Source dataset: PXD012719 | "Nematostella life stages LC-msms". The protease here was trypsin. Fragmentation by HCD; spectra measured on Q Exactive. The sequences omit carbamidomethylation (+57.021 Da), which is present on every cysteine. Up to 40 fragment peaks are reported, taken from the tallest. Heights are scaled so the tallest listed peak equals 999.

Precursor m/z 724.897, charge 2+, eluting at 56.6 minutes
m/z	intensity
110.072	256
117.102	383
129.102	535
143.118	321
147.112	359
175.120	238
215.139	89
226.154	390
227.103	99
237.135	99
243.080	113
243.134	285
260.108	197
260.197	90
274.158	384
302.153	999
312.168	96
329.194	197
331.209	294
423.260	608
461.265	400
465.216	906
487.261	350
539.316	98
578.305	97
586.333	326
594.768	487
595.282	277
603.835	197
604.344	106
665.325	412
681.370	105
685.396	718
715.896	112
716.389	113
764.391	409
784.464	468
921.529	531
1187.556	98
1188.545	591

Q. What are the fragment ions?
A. 175.120 -> y1 +R, 329.194 -> y3 +PG, 487.261 -> y5 +GT, 586.333 -> y6 +V, 685.396 -> y7 +V, 784.464 -> y8 +V, 921.529 -> y9 +H, 461.265 -> y9^2, 539.316 -> y11^2 +GV, 603.835 -> y12^2 +E, 243.134 -> b2 +LE, 665.325 -> b6, 764.391 -> b7 +V, 312.168 -> y3-17, 215.139 -> a2, 715.896 -> precursor-18^2, 716.389 -> precursor-17^2, 237.135 -> int VH, 110.072 -> imm. H

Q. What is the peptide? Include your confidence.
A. LEEGVHVVVGTPGR, very high, 99%

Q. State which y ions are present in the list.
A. y1, y3, y5, y6, y7, y8, y9, y11 and y12.

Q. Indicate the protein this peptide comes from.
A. RNA helicase (NEMVEDRAFT_v1g236625, A7RTJ5), residues 154 to 167.

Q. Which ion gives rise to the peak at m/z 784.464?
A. m/z 784.464 corresponds to y8, i.e. the last 8 residues (VVVGTPGR), charge 1+.